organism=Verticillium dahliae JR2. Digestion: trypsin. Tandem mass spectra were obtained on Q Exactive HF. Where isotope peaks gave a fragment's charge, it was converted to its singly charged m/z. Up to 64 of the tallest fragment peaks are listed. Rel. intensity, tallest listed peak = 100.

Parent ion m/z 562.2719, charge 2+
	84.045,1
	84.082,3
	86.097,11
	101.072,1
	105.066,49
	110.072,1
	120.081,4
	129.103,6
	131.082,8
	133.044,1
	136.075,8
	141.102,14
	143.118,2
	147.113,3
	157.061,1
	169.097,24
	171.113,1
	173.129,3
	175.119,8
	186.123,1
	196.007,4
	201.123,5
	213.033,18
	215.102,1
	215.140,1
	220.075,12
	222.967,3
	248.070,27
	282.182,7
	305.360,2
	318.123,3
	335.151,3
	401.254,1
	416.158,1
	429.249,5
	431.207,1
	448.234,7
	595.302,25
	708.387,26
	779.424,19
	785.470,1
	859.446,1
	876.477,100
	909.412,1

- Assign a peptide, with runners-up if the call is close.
  SC[+57.0215]PALFIC[+57.0215]R (confident)

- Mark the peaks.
  y1 175.119, y2 335.151, y3 448.234, y4 595.302, y5 708.387, y6 779.424, y7 876.477, b2 248.070, b4 416.158, y2-NH3 318.123, y3-NH3 431.207, y7-NH3 859.446, a2 220.075, internal PA-CO 141.102, internal PA 169.097, internal PAL 282.182, internal PALF 429.249, imm. L/I 86.097, imm. F 120.081, imm. C(cam) 133.044

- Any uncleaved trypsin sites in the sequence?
  No site was missed.

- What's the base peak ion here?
  The peak at m/z 876.477 belongs to y7, i.e. the last 7 residues (PALFICR), charge 1+.

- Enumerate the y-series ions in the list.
  y1, y2, y3, y4, y5, y6 and y7.